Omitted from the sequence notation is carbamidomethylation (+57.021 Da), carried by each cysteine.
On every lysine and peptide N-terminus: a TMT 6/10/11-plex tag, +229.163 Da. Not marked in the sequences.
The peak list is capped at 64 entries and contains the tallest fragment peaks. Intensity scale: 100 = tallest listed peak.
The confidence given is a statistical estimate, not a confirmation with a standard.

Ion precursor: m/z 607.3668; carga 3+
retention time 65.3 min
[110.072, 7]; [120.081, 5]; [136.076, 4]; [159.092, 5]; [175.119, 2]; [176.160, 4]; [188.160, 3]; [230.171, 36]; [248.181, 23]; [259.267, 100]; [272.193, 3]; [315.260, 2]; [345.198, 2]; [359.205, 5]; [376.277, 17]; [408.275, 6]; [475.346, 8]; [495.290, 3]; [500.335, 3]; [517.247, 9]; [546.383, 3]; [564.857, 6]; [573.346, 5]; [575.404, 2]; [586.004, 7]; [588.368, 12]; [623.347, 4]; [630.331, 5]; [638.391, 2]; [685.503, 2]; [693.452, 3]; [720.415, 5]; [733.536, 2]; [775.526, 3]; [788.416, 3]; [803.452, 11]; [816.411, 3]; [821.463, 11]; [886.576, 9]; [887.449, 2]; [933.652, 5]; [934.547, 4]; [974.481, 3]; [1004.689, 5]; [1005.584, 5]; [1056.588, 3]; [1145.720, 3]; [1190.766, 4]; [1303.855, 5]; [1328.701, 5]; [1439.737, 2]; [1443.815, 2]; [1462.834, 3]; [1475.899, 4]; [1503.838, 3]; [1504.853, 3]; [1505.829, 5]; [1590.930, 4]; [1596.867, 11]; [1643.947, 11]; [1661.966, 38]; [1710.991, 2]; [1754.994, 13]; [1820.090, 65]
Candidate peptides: {"DGDLWASIKK": 0.90}
Monoisotopic mass: 1819.0812 Da; Matched intensity: 31%; Cleavages seen: 8 of 9; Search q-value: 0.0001; Protein: L-cystine-binding protein TcyA (tcyA, P42199); Species: Bacillus subtilis; Measured neutral mass: 1819.079 Da
Matched peaks:
159.092	imm(W)
230.171	cleaved tag
345.198	b1
376.277	y1
517.247	b3
630.331	b4
733.536	y2
788.416	a5
816.411	b5
887.449	b6
933.652	y4
974.481	b7
1004.689	y5
1190.766	y6
1303.855	y7
1475.899	y9
1820.090	precursor

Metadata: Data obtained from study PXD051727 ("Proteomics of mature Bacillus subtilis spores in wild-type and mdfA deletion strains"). The sample was prepared from Bacillus subtilis PY79. The sample: strain: PY79; material: mature spores; extract: high pH reversed-phase peptide fraction; fraction: 6. Enzymatic digestion was performed using trypsin. What were the spectra measured on? Orbitrap Fusion.